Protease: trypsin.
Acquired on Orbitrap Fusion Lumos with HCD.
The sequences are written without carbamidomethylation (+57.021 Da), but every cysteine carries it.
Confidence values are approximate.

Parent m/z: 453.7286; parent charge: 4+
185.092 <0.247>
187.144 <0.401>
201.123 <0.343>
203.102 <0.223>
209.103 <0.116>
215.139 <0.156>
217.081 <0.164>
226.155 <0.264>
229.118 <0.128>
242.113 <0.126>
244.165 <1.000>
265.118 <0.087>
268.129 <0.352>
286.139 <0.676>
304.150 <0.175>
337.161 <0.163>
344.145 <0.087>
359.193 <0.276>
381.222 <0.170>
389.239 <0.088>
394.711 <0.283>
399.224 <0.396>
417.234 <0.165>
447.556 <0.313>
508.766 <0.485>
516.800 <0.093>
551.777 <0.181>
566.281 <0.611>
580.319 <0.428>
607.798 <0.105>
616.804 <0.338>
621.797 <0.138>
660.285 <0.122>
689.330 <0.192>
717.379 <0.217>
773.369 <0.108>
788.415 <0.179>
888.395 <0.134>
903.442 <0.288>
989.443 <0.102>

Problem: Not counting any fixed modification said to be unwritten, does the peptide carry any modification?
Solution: No modification to report.

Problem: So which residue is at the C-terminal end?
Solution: Lysine, written K.

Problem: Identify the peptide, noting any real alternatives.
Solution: TTTLYTDIDAHAQHPK (prob. 0.99)

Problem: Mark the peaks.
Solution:
185.092: b2-H2O+
187.144: int TL-CO
201.123: int DI-CO
203.102: b2+
209.103: int AH
215.139: int TL
217.081: int TD
226.155: y2-H2O+
229.118: int DI
244.165: y2+
265.118: int YT
286.139: b3-H2O+
304.150: b3+
337.161: int HAQ
344.145: int DID
359.193: y6++
381.222: y3+
389.239: a4+
394.711: y7++
399.224: b4-H2O+
417.234: b4+
508.766: y9++
566.281: y10++
580.319: y5+
689.330: y12-H2O++
717.379: y6+
788.415: y7+
903.442: y8+

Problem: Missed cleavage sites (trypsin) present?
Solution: Zero missed sites.

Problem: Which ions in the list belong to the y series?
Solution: y2, y3, y5, y6, y7, y8, y9 and y10.

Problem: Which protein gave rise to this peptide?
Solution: Acetyl-CoA hydrolase (CTHT_0015140, G0S1X1, Chaetomium thermophilum), residues 720 to 735.